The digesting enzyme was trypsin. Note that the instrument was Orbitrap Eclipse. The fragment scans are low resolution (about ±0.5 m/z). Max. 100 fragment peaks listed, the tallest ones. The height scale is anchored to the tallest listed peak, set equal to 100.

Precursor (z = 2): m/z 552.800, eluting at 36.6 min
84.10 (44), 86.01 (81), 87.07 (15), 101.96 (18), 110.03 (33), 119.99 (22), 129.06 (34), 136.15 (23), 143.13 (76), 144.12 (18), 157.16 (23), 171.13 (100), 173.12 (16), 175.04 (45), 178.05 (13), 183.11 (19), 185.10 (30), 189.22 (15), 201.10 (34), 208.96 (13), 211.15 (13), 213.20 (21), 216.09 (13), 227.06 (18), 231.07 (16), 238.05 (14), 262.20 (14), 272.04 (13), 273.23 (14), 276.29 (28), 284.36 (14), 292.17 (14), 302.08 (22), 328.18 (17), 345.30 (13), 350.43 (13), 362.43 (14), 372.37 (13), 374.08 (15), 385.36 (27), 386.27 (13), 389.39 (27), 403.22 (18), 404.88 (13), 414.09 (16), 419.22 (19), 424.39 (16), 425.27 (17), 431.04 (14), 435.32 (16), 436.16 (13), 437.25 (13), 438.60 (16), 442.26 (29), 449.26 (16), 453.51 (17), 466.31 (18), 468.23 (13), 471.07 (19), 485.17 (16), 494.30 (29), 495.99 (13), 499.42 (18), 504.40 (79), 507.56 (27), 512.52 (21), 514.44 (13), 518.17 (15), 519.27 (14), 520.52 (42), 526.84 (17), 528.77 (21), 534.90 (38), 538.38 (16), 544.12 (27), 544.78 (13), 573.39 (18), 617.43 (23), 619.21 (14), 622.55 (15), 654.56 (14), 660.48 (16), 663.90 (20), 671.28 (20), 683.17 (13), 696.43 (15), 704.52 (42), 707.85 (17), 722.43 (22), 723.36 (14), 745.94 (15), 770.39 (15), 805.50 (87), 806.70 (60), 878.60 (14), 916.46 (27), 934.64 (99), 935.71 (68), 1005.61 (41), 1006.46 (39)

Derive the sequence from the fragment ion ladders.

Neutral mass 1103.585 Da (precursor m/z 552.800, 2+).

The y series is read from the C-terminus and starts from water plus a proton (19.018):
y1 175.04: +156.02 = R
y2 276.29: +101.25 = T
y3 389.39: +113.10 = L/I
y4 504.40: +115.01 = D
y5 617.43: +113.03 = L/I
y6 704.52: +87.09 = S
y7 805.50: +100.98 = T
y8 934.64: +129.14 = E
y9 1005.61: +70.97 = A
What is left from the last y ion to MH+: 98.98 = V

Calculated mass 1103.582 Da; matched peptide VAETSLDLTR. Caveat: nothing in these steps tells L from I.

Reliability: very high
Fragment ions:
175.04	y1
276.29	y2
389.39	y3
504.40	y4
617.43	y5
704.52	y6
805.50	y7
934.64	y8
1005.61	y9
171.13	b2
372.37	y3-17
143.13	a2
544.12	parent-18^2+
86.01	Imm-L/I
935.71	y8 isotope